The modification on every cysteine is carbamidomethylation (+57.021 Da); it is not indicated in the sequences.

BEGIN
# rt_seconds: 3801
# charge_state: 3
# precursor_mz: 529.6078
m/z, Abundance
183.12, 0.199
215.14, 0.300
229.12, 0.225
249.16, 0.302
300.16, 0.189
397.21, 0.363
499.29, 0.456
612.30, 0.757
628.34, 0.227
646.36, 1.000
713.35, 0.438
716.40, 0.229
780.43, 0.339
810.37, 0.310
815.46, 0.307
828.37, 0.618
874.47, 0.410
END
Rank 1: KLQEFLDTSQYSK [99%]
Modifications: none
Elemental formula: C71H111N17O24
Precursor error: +1.8 ppm
Explained intensity: 72%
Bond coverage: 6 of 12
Protein: phosphoethanolamine N-methyltransferase (RvY_15158-1, A0A1D1VV98)
Precursor neutral mass: 1585.802 Da
Assignments:
  229.12 int LD
  397.21 y3
  499.29 b4
  612.30 y5
  628.34 b5-H2O
  646.36 b5
  713.35 y6
  810.37 y7-H2O
  828.37 y7
  874.47 b7

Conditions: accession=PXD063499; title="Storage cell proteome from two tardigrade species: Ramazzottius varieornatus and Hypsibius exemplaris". The study covers Ramazzottius varieornatus and Hypsibius exemplaris. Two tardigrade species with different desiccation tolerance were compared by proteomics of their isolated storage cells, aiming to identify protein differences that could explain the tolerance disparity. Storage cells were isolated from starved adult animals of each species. Sample conditions: material: storage cells; treatment: starved 48 h. Cleaved with trypsin. The mass spectrometer used was Orbitrap Exploris 480, with HCD as the fragmentation method.